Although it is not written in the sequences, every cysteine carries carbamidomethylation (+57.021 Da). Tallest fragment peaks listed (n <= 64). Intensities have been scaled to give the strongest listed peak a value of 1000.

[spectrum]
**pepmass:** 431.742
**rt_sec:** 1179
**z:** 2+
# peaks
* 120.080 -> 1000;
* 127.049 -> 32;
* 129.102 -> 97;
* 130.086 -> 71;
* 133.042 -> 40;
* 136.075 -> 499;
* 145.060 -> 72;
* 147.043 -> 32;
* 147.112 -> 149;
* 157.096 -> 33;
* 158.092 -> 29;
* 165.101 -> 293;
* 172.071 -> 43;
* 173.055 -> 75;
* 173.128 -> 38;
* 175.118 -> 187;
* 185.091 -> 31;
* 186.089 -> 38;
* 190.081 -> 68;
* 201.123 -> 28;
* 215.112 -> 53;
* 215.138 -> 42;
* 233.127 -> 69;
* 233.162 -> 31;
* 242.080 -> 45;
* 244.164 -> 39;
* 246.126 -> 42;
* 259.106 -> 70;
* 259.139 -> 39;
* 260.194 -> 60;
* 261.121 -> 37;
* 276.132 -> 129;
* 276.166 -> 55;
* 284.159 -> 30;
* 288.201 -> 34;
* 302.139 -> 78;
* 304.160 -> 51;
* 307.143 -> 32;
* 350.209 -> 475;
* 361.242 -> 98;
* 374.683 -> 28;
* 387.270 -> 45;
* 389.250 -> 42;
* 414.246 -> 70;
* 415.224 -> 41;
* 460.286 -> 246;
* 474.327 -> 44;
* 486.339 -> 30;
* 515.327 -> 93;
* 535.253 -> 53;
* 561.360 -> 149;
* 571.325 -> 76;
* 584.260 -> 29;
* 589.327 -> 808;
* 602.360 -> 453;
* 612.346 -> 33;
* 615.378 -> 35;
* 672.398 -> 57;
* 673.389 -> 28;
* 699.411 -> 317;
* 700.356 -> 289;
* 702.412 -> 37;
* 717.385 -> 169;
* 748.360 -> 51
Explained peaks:
mz,ion
136.075,imm(Y)
158.092,y1-NH3
175.118,y1
233.127,a2
261.121,b2
288.201,y2
350.209,y6++
387.270,y3
515.327,y4
602.360,y5
699.411,y6
Suggested sequence: YPSQVIR
ID confidence: 99%
Not ruled out: nothing close
PTMs: none | Chemical formula: C39H63N11O11 | Calculated monoisotopic mass: 861.4709 Da | Share of listed intensity explained: 30% | Backbone bonds with an ion: 6 of 6 | Measured neutral mass: 861.469 Da | Stretches of unproven order: none

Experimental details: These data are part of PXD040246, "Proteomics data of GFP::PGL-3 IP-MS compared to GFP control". In terms of species, the sample is from Caenorhabditis elegans. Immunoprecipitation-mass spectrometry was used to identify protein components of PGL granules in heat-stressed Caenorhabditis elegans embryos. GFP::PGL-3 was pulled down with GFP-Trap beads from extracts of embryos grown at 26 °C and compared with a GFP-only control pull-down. The sample: material: embryos; treatment: heat stress (26 °C); extract: GFP-Trap immunoprecipitation. The protease here was trypsin. Measured on Orbitrap Exploris 480 (HCD).